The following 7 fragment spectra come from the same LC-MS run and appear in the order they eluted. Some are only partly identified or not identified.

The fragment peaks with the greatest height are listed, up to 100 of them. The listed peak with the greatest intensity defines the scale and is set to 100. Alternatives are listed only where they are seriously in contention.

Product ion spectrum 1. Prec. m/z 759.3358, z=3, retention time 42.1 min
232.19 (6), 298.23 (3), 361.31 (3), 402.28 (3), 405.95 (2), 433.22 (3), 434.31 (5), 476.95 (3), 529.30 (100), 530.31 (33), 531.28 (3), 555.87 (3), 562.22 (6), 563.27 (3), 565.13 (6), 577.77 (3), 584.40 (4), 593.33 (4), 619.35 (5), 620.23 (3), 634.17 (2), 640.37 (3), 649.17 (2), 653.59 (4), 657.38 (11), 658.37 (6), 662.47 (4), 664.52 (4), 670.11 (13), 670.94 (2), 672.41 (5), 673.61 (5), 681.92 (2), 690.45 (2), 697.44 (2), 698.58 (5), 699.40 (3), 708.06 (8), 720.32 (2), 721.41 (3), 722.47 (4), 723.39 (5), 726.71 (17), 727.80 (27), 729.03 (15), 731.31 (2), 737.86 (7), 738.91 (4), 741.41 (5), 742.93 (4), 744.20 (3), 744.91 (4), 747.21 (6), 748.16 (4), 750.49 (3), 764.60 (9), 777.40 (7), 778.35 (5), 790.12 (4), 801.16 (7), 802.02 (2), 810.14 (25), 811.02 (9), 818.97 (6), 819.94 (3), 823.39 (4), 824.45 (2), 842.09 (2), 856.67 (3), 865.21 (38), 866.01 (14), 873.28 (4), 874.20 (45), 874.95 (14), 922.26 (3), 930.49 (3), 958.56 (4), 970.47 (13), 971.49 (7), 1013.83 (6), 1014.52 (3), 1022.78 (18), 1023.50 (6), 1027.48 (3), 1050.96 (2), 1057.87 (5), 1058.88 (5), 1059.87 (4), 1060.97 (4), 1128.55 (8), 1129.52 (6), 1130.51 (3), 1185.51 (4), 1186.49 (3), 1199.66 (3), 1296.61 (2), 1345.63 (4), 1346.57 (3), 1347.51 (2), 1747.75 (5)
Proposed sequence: [TMTpro]-EQC[Carbamidomethyl]TM[Oxidation]GTGC[Carbamidomethyl]C[Carbamidomethyl]LQPAEGR isolated at M+1 - high, 99%
Theoretical neutral mass: 2273.9822 Da
Backbone bonds with an ion: 13 of 16
Identified fragments: y_5 at 529.30, b_12++ at 874.20, b_12-H2O++ at 865.21, y_5 13C at 530.31, b_11++ at 810.14, b_15++ at 1022.78, y_13++ at 726.71, b_5 at 970.47, y_6 at 657.38, b_7 at 1128.55, y_14++ at 777.40, b_5 13C at 971.49, y_6 13C at 658.37, y_2 at 232.19, b_2 at 562.22, b_7 13C at 1129.52, b_1 at 434.31, b_4 at 823.39, b_3 at 722.47, b_8 at 1185.51, b_9 at 1345.63, b_8++ at 593.33, b_9 13C at 1346.57, y_3 at 361.31, b_8 13C at 1186.49, b_6 at 1027.48, y_6-NH3 at 640.37, b_2 13C at 563.27, y_8 at 930.49, b_4 13C at 824.45

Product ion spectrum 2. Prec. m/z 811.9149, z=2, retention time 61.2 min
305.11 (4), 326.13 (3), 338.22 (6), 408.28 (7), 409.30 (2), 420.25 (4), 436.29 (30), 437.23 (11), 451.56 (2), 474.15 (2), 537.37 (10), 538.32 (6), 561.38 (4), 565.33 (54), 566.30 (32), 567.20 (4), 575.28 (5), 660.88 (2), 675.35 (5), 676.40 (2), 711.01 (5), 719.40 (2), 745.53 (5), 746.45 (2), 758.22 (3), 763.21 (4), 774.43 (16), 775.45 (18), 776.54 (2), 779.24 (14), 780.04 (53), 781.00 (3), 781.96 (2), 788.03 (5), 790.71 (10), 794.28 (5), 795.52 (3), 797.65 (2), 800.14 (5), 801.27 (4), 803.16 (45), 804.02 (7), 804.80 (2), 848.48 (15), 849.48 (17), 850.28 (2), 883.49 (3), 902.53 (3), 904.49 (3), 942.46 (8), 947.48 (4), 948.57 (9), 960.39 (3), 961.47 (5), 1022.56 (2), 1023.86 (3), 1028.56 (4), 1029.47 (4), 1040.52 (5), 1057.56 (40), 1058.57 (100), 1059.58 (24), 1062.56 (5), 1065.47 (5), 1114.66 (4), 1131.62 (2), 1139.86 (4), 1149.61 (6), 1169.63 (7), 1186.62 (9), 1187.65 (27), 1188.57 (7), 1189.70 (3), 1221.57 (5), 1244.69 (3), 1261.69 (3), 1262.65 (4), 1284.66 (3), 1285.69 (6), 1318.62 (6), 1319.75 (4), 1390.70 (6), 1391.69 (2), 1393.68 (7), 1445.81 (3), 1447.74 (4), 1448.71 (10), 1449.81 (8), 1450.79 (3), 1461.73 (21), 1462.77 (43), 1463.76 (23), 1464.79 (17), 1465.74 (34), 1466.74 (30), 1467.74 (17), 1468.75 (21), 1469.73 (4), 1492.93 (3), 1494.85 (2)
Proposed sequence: [TMTpro]-MEPGEVNSLGER isolated at M+1 - medium, 80%; alternatively [TMTpro]-MEPGEVN[Deamidated]SLGER - very low, 15%
Deamidation and a 13C precursor both add about 1 Da.
Identified fragments for the first candidate: b_2 at 565.33, y_10 at 1057.56, b_1 at 436.29, y_7 at 774.43, b_5 at 848.48, b_1 13C at 437.23, a_2 at 537.37, y_11 at 1186.62, y_9-H2O at 942.46, y_11-NH3 at 1169.63, a_1 at 408.28, b_10 at 1318.62, y_6++ at 338.22, y_6 at 675.35, y_10-NH3 at 1040.52, b_6 at 947.48, b_11 at 1447.74, y_5 at 561.38, b_10 13C at 1319.75, b_9-NH3 at 1244.69, b_9 at 1261.69, b_8-NH3 at 1131.62, y_6 13C at 676.40, b_4 at 719.40

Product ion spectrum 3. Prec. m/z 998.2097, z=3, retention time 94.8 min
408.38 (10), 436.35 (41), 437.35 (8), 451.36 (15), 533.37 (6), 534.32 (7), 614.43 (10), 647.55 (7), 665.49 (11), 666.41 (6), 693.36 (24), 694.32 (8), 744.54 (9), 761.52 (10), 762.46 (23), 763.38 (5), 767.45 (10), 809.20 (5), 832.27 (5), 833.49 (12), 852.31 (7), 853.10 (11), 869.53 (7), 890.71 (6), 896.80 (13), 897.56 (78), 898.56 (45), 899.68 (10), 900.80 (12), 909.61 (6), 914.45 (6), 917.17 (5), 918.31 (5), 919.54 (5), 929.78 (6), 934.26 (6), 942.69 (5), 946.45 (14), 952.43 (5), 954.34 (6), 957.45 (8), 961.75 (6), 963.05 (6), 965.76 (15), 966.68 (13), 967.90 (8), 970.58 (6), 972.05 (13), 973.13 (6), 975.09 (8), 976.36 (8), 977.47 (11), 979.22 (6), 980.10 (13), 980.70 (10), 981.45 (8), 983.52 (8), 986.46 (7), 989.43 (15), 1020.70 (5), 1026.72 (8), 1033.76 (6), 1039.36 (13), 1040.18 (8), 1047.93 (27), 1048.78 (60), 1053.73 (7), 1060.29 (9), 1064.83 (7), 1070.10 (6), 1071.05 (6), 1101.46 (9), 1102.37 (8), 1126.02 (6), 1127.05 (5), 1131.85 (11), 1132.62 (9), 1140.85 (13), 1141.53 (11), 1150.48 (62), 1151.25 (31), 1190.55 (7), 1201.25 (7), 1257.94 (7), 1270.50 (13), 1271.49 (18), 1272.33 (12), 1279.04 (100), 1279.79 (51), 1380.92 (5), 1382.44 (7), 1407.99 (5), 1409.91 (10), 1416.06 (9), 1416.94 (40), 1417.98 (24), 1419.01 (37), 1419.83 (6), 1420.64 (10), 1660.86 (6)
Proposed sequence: [TMTpro]-MPC[Carbamidomethyl]PPLTGMSQGTK[TMTpro]PWYK[TMTpro] isolated at M+1 - medium, 80%; alternatively [TMTpro]-MPC[Carbamidomethyl]PPLTGMSQ[Deamidated]GTK[TMTpro]PWYK[TMTpro] - very low, 15%
Deamidation and a 13C precursor both add about 1 Da.
Identified fragments for the first candidate: y_17++ at 1279.04, y_4 at 897.56, y_15++ at 1150.48, y_4 13C at 898.56, b_1 at 436.35, b_14++ at 1047.93, b_3 at 693.36, a_4 at 762.46, b_17++ at 1271.49, y_1 at 451.36, y_11++ at 946.45, b_14-H2O++ at 1039.36, y_5++ or a_3 at 665.49, y_17+++ at 853.10, y_15+++ at 767.45, y_2 at 614.43, a_1 at 408.38, b_7 or y_14++ at 1101.46, b_1 13C at 437.35, b_3 13C at 694.32, b_5-H2O at 869.53, y_9++ at 852.31, b_2 at 533.37

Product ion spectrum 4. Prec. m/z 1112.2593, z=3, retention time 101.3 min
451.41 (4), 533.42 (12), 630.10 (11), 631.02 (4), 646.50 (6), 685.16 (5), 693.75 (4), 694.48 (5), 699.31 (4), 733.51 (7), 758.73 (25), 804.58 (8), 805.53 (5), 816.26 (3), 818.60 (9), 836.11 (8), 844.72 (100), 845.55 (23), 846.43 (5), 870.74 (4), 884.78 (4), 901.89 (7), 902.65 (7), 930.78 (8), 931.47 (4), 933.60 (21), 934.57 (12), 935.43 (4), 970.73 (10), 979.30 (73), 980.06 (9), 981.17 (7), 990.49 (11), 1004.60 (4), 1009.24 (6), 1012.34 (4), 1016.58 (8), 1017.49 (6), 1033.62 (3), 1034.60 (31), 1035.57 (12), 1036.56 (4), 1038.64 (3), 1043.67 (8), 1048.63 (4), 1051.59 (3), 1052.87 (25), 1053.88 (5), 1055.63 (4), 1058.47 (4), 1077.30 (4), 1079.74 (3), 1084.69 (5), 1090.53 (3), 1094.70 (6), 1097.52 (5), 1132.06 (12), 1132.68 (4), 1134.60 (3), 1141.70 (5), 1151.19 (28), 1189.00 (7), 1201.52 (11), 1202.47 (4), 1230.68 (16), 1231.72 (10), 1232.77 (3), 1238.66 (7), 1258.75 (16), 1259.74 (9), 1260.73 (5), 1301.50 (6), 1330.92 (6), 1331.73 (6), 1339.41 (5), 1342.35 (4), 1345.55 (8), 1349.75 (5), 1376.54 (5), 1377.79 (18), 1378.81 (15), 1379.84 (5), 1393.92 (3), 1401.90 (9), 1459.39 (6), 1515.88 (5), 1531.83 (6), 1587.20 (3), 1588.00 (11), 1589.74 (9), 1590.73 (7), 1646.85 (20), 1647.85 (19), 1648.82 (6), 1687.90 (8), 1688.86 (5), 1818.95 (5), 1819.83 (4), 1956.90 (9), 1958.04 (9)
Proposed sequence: [TMTpro]-LDLSAETPVFPGN[Deamidated]GDEQPLTENPRK[TMTpro] isolated at M+1 - fairly high, 90%
Theoretical neutral mass: 3332.7385 Da
Backbone bonds with an ion: 16 of 24
Identified fragments: y_12++ at 844.72, y_15++ at 979.30, b_7 at 1034.60, y_10++ at 758.73, y_16++ at 1052.87, b_6 at 933.60, b_13 at 1646.85, b_13 13C at 1647.85, b_10 at 1377.79, b_9 at 1230.68, y_8 at 1258.75, b_10 13C at 1378.81, b_6 13C at 934.57, b_7 13C at 1035.57, b_2 at 533.42, y_19++ at 1201.52, y_8++ at 630.10, b_9 13C at 1231.72, y_15 at 1956.90, y_8 13C at 1259.74, y_15 13C at 1958.04, y_4 at 818.60, y_16-H2O++ at 1043.67, y_14++ at 930.78, y_12 at 1687.90, b_5 at 804.58, b_7-H2O at 1016.58, b_4 at 733.51, b_7-H2O 13C at 1017.49, b_12 at 1531.83, b_3 at 646.50, a_10 at 1349.75, y_10 at 1515.88, y_12 13C at 1688.86, b_15 at 1818.95, b_5 13C at 805.53, y_6 at 1048.63, b_15 13C at 1819.83, y_1 at 451.41, b_17++ at 1038.64, b_19-H2O++ at 1134.60

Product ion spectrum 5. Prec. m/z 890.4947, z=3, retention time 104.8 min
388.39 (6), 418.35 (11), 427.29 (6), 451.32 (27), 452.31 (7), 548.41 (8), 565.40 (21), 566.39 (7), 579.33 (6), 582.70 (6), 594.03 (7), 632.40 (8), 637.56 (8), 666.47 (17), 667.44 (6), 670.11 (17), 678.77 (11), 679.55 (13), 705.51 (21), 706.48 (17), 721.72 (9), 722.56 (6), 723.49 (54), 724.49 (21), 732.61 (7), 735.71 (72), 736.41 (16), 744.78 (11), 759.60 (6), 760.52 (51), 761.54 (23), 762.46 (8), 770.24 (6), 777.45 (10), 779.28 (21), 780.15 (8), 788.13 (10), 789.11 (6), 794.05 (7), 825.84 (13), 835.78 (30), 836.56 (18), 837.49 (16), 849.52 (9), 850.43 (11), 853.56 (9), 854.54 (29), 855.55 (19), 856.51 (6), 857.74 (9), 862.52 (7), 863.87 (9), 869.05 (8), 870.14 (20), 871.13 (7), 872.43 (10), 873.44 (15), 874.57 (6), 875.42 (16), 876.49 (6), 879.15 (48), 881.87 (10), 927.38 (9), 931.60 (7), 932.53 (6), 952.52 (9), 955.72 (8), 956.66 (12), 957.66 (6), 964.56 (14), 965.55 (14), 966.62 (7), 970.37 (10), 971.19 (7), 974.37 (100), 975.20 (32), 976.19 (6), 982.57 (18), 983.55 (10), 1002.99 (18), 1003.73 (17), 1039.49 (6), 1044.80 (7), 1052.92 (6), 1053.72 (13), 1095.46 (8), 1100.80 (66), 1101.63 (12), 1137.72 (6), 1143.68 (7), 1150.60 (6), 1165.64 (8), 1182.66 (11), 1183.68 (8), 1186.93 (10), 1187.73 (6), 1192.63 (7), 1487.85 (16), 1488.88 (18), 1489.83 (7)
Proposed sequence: [TMTpro]-LTLQPVDN[Deamidated]STISLQMGTNK[TMTpro] - fairly high, 90%
Theoretical neutral mass: 2668.4603 Da
Backbone bonds with an ion: 13 of 18
Identified fragments: b_15++ at 974.37, b_11-H2O++ at 735.71, y_4 at 723.49, b_4 at 760.52, y_5 at 854.54, y_1 at 451.32, b_4 13C at 761.54, y_2 at 565.40, y_4 13C at 724.49, y_5 13C at 855.55, y_6 at 982.57, b_11 13C at 1488.88, y_3 at 666.47, b_11 at 1487.85, y_6-H2O at 964.56, b_6 at 956.66, b_11++ at 744.78, b_1 at 418.35, y_8 at 1182.66, y_6 13C at 983.55, b_12++ at 788.13, y_15++ at 955.72, y_8 13C at 1183.68, b_9++ at 637.56, b_3 at 632.40, y_8-NH3 at 1165.64, y_2 13C at 566.39, y_1 13C at 452.31, y_3 13C at 667.44, b_6 13C at 957.66

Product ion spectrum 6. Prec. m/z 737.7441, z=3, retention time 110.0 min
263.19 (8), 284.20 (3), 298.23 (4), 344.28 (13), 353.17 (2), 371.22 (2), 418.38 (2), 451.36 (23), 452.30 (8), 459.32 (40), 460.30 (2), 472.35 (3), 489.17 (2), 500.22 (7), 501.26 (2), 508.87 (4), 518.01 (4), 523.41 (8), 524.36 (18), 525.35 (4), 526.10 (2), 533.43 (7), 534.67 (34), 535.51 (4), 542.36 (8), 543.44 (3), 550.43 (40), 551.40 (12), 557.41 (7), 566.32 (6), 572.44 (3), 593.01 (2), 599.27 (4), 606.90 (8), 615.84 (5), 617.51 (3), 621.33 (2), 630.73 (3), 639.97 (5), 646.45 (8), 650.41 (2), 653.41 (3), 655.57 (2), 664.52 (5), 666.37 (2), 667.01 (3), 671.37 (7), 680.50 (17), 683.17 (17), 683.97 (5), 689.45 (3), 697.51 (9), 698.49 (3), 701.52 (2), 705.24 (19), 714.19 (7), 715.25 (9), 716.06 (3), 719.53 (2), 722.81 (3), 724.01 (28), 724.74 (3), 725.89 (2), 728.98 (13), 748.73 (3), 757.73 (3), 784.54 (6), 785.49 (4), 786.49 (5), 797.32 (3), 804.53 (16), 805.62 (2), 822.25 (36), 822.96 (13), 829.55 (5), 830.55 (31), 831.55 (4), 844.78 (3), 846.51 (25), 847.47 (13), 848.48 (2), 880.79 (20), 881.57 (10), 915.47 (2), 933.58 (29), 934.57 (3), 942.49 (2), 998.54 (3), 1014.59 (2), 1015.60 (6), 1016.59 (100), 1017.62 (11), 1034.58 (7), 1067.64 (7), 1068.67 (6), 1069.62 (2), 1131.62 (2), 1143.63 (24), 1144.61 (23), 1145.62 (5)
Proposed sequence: [TMTpro]-FAPPEPAEPWSFVK[TMTpro] isolated at M+1 - high, 99%
Theoretical neutral mass: 2209.2069 Da
Backbone bonds with an ion: 8 of 13
Identified fragments: y_2 at 550.43, b_12-H2O++ at 822.25, y_6++ at 534.67, b_5 at 846.51, b_8 at 1143.63, y_1 at 451.36, b_13++ at 880.79, y_9++ at 683.17, y_3-NH3 at 680.50, b_5 13C at 847.47, y_2 13C at 551.40, y_3 at 697.51, b_2 at 523.41, y_6 at 1067.64, y_4 at 784.54, y_6 13C at 1068.67, y_4 13C at 785.49, y_3 13C at 698.49, b_7 at 1014.59

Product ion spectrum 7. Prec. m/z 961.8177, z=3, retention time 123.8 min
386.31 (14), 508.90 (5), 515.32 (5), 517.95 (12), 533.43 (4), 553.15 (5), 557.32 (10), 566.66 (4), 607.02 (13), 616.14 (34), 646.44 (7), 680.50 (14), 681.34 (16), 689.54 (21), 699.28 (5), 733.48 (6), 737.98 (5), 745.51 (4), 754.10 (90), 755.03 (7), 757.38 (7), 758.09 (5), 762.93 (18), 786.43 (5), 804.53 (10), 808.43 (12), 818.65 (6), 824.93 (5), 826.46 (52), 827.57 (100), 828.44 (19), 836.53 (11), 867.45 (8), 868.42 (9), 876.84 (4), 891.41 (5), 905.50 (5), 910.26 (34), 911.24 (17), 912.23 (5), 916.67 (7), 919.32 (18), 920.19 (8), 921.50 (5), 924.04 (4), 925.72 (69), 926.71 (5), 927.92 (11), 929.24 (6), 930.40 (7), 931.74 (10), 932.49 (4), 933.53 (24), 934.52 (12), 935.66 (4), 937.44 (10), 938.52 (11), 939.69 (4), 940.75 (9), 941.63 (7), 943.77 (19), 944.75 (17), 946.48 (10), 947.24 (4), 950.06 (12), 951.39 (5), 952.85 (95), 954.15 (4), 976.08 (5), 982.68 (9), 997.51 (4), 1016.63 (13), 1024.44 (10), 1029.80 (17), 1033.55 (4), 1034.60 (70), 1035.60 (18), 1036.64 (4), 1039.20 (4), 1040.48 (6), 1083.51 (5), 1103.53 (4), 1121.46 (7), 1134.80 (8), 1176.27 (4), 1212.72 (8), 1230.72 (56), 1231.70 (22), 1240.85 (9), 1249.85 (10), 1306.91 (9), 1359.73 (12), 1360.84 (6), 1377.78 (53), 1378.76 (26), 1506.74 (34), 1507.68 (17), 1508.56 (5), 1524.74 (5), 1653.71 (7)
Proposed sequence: [TMTpro]-LDLSAETPVFPGNGDEQ[Ammonia-loss]PLTENPR - low, 40%; alternatively [TMTpro]-LDLSAETPVFPGN[Ammonia-loss]GDEQPLTENPR - very low, 30%; alternatively another sequence or form - very low, 30%
The site of the modification is ambiguous.
Identified fragments for the first candidate: y_15++ at 827.57, y_14++ at 754.10, b_7 at 1034.60, y_17++ at 925.72, b_9 at 1230.72, b_10 at 1377.78, y_7 at 826.46, y_5 or b_9++ at 616.14, y_14 at 1506.74, b_10 13C at 1378.76, b_6 at 933.53, b_9 13C at 1231.70, b_10++ at 689.54, b_7 13C at 1035.60, y_14 13C at 1507.68, b_17++ at 1029.80, y_3 at 386.31, b_7-H2O at 1016.63, b_7++ at 517.95, b_6 13C at 934.52, b_10-H2O at 1359.73, y_7-H2O at 808.43, b_21++ at 1249.85, y_8 at 937.44, b_5 at 804.53, b_22++ at 1306.91, b_21-H2O++ at 1240.85, b_9-H2O at 1212.72, b_19++ at 1134.80, b_3 at 646.44, y_15 at 1653.71, b_10-H2O 13C at 1360.84, y_19++ at 1040.48, b_4 at 733.48, b_5-H2O at 786.43, y_18++ at 976.08, a_6 at 905.50, y_16++ at 876.84, b_2 at 533.43

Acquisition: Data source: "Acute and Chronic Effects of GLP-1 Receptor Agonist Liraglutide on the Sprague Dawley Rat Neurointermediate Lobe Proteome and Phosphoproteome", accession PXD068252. In terms of species, the sample is from Rattus norvegicus. Proteins were cut into peptides with trypsin. Run on Orbitrap Fusion Lumos, fragmented with CID. Fragment m/z values are accurate only to about 0.5.